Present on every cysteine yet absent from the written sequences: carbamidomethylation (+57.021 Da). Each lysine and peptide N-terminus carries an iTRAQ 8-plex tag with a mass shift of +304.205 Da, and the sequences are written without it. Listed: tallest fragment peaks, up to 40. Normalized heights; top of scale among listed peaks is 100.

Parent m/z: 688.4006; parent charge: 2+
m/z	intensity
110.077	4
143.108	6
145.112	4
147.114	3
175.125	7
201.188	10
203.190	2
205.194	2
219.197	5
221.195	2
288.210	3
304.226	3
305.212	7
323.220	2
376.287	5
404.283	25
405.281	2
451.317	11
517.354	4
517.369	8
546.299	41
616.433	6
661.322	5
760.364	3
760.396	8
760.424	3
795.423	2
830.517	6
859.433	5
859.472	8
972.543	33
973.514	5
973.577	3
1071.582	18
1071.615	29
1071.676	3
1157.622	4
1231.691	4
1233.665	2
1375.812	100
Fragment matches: 546.299 y6 | 661.322 y7 | 760.396 y8 | 859.472 y9 | 972.543 y10 | 404.283 b1 | 517.369 b2 | 616.433 b3 | 830.517 b5 | 376.287 a1 | 1375.812 precursor | 305.212 cleaved tag
Best candidate: VLVVDGGGSLR, probability 0.99
Mods: only the fixed ones
Error: -19.7 ppm
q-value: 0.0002
Species: Arachis hypogaea
Neutral mass: 1374.787 Da

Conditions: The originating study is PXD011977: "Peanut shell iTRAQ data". Taxonomy: Arachis hypogaea. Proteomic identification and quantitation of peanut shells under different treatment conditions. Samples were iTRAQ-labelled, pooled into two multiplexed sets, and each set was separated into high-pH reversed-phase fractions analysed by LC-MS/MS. Sample details: run type: fraction series; material: shell; extract: high-pH reversed-phase peptide fraction; itraq channels: mixed treatment conditions. Digestion protease: trypsin. MS instrument: TripleTOF 5600.